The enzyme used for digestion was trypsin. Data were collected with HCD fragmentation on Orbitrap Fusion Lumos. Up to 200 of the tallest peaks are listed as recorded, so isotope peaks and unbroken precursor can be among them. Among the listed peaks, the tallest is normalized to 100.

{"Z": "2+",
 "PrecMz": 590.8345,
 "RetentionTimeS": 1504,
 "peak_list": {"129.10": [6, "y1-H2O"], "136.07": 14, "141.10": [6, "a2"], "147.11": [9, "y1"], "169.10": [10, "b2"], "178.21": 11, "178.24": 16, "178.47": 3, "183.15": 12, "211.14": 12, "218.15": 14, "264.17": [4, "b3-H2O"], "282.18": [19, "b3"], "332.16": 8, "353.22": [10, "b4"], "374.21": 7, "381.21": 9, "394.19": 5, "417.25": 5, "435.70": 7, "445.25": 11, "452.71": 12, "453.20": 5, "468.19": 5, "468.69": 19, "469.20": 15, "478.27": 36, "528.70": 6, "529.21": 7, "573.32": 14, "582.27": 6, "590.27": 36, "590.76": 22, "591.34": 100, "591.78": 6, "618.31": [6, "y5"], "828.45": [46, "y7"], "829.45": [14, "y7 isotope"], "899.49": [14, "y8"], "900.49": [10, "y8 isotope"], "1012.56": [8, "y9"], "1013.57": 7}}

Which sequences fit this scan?
1. APLAPIVQDEK	confident

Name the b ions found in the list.
b2, b3 and b4.

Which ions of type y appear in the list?
y1, y5, y7, y8 and y9.

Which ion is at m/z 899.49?
The peak at m/z 899.49 is the ion y8, which here means the last 8 residues (APIVQDEK), charge 1+.